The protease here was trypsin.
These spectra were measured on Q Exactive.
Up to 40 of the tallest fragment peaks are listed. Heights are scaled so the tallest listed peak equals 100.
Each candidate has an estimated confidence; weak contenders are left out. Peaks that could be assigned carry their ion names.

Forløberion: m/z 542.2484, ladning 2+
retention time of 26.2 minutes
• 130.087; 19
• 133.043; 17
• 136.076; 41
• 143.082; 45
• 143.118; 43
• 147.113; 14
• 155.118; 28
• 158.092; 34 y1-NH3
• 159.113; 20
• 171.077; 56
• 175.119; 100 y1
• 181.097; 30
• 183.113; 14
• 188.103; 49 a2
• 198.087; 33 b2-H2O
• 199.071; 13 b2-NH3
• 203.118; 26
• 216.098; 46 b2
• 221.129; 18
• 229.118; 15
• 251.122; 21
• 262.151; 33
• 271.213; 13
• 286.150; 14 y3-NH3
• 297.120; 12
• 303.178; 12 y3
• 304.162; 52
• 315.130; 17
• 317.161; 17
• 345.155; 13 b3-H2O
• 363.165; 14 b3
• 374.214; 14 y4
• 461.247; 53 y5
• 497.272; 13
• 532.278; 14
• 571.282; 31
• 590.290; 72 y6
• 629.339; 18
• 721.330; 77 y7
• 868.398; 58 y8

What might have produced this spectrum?
1. NTFMESAGAR: confident

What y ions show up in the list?
y1, y3, y4, y5, y6, y7 and y8.

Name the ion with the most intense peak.
The ion y1 gives the peak at m/z 175.119; it corresponds to the last residue (R), charge 1+.

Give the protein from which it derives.
Collagen alpha-1(XII) chain (COL12A1, A0A3Q2HPX3), residues 229 to 238.